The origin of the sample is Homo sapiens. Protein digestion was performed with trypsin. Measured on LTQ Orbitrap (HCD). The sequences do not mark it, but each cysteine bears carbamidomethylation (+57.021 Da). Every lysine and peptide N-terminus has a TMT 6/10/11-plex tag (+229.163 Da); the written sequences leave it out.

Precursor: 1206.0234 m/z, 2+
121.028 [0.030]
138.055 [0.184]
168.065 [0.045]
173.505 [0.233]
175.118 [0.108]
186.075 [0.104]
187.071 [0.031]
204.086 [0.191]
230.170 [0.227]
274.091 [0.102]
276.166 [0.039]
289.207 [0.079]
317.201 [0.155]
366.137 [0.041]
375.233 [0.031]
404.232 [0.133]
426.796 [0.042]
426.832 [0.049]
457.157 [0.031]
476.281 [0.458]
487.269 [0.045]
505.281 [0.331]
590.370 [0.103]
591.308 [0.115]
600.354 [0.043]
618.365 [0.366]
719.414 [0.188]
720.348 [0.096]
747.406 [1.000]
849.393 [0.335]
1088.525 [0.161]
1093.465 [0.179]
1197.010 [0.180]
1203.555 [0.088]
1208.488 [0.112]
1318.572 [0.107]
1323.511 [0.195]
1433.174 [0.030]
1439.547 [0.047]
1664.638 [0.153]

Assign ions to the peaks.
175.118: y1 +R, 276.166: y2 +T, 375.233: y3 +V, 476.281: y4 +T, 591.308: y5 +D, 720.348: y6 +E, 849.393: y7 +E, 1093.465: y9 +ED, 1208.488: y10 +D, 1323.511: y11 +D, 1664.638: y14 +PED, 317.201: b1 +S, 404.232: b2 +S, 505.281: b3 +T, 618.365: b4 +L, 747.406: b5 +E, 1088.525: b8 +PED, 1203.555: b9 +D, 1318.572: b10 +D, 487.269: b3-18, 600.354: b4-18, 289.207: a1, 590.370: a4, 719.414: a5, 1197.010: precursor-18^2, 457.157: internal PEDD, 230.170: whole tag

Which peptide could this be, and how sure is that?
SSTLEPEDDDEDEEDTVTR (firm)

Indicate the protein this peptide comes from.
Protein eva-1 homolog B (EVA1B, Q9NVM1), residues 70 to 88.

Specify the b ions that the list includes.
b1, b2, b3, b4, b5, b8, b9 and b10.

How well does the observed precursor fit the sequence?
The m/z calculates to 1206.0246, so the error is -1.0 ppm.

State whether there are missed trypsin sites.
There are none.